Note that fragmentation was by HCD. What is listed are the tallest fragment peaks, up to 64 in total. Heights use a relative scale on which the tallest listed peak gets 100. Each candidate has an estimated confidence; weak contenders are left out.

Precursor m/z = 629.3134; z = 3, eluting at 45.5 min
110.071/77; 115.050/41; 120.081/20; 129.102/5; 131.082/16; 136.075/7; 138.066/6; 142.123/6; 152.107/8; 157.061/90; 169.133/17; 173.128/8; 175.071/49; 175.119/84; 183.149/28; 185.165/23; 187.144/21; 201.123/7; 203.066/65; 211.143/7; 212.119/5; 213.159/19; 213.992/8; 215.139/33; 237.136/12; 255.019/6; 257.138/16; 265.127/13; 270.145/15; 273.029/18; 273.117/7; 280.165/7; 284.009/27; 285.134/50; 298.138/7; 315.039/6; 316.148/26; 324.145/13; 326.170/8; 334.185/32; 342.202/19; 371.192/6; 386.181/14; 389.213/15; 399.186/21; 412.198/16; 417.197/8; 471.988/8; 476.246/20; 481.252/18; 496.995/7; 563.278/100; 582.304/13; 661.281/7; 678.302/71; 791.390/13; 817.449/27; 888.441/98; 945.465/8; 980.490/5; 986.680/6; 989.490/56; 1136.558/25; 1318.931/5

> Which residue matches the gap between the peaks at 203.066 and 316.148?
The spacing of 113.082 matches leucine or isoleucine (L/I), whose residue mass is 113.084.

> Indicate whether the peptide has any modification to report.
No, none.

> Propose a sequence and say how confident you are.
SDLTPVHFTPLDSSVDR
Probability correct: 0.99

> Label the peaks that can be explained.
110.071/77 H immonium; 115.050/41 unknown; 120.081/20 F immonium; 129.102/5 unknown; 131.082/16 unknown; 136.075/7 unknown; 138.066/6 unknown; 142.123/6 unknown; 152.107/8 unknown; 157.061/90 unknown; 169.133/17 unknown; 173.128/8 unknown; 175.071/49 a2; 175.119/84 y1; 183.149/28 internal PL-CO; 185.165/23 unknown; 187.144/21 internal LT-CO; 201.123/7 unknown; 203.066/65 b2; 211.143/7 internal PL; 212.119/5 unknown; 213.159/19 unknown; 213.992/8 unknown; 215.139/33 internal LT; 237.136/12 internal VH; 255.019/6 unknown; 257.138/16 internal HF-CO; 265.127/13 unknown; 270.145/15 unknown; 273.029/18 unknown; 273.117/7 y2-NH3; 280.165/7 unknown; 284.009/27 unknown; 285.134/50 internal HF; 298.138/7 b3-H2O; 315.039/6 unknown; 316.148/26 b3; 324.145/13 unknown; 326.170/8 internal PLD; 334.185/32 internal PVH; 342.202/19 unknown; 371.192/6 unknown; 386.181/14 internal HFT; 389.213/15 y3; 399.186/21 b4-H2O; 412.198/16 unknown; 417.197/8 b4; 471.988/8 unknown; 476.246/20 y4; 481.252/18 internal PVHF; 496.995/7 unknown; 563.278/100 y5; 582.304/13 internal PVHFT; 661.281/7 y6-NH3; 678.302/71 y6; 791.390/13 y7; 817.449/27 unknown; 888.441/98 y8; 945.465/8 unknown; 980.490/5 b9-H2O; 986.680/6 unknown; 989.490/56 y9; 1136.558/25 y10; 1318.931/5 unknown

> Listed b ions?
b2, b3 and b4.

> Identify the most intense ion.
m/z 563.278 corresponds to y5, i.e. the last 5 residues (SSVDR), charge 1+.

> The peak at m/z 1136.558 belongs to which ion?
The m/z 1136.558 peak is y10, meaning the last 10 residues (FTPLDSSVDR), charge 1+.